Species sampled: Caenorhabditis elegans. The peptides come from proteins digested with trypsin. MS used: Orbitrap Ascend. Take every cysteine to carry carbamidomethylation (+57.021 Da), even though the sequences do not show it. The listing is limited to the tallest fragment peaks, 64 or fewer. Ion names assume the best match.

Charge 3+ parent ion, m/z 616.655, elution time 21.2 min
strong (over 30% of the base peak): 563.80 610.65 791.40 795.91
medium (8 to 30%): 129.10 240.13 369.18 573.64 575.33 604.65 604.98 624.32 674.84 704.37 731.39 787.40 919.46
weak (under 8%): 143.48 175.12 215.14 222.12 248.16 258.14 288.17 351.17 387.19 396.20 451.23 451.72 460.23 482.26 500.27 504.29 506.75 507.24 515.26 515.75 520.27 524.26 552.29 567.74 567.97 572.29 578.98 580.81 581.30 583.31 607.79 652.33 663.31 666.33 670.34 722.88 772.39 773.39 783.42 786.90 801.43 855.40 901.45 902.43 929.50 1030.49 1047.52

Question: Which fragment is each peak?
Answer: 504.29 is y4 | 575.33 is y5 +A | 288.17 is y5^2 | 704.37 is y6 +E | 791.40 is y7 +S | 396.20 is y7^2 | 919.46 is y8 +Q | 460.23 is y8^2 | 1047.52 is y9 +Q | 524.26 is y9^2 | 580.81 is y10^2 +L | 624.32 is y11^2 +S | 674.84 is y12^2 +T | 731.39 is y13^2 +L | 795.91 is y14^2 +E | 573.64 is y15^3 +K | 258.14 is b2 +EK | 387.19 is b3 +E | 500.27 is b4 +L | 801.43 is b7 +TSL | 929.50 is b8 +Q | 129.10 is y1-18 | 773.39 is y7-18 | 901.45 is y8-18 | 902.43 is y8-17 | 451.23 is y8-18^2 | 451.72 is y8-17^2 | 1030.49 is y9-17 | 515.26 is y9-18^2 | 515.75 is y9-17^2 | 572.29 is y10-17^2 | 666.33 is y12-17^2 | 722.88 is y13-17^2 | 786.90 is y14-18^2 | 787.40 is y14-17^2 | 240.13 is b2-18 | 369.18 is b3-18 | 482.26 is b4-18 | 583.31 is b5-18 | 670.34 is b6-18 | 783.42 is b7-18 | 520.27 is b9-18^2 | 563.80 is b10-18^2 | 610.65 is prec-18^3 | 215.14 is internal LT

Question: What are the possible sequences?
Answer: EKELTSLQQSEASNRK (secure)